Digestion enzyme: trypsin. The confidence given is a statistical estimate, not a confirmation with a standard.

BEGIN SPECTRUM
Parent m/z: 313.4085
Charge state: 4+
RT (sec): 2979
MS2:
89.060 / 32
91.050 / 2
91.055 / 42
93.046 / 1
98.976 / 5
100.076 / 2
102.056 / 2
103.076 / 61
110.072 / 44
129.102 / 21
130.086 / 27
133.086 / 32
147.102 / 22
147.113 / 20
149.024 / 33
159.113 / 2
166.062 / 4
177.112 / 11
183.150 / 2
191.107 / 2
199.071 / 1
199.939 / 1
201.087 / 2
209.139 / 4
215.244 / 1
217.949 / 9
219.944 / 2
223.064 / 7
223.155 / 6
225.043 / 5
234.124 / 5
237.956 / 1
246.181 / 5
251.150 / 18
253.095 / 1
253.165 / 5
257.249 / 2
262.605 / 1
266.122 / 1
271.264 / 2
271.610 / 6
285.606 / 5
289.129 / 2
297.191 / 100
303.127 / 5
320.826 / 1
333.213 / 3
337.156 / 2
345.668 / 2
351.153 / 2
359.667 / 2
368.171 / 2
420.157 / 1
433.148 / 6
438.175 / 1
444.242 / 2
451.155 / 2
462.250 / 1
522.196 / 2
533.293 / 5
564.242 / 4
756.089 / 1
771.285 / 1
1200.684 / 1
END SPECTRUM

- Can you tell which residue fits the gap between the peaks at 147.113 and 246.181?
  They sit 99.068 apart, and that matches valine (V) (residue mass 99.068).

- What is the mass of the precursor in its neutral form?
  1249.605 Da. Working: subtract the proton mass 1.00728 from the m/z, then multiply by 4.

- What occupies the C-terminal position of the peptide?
  K = lysine.

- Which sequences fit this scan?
  LHQSDHAESVK
Probability: 0.99

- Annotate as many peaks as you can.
  - 102.056: imm(E)
- 110.072: imm(H)
- 129.102: y1-H2O
- 130.086: y1-NH3
- 147.113: y1
- 223.155: a2
- 246.181: y2
- 251.150: b2
- 333.213: y3
- 351.153: b6-NH3 2+
- 359.667: b6 2+
- 444.242: y4-H2O
- 533.293: y5
- 564.242: b5-NH3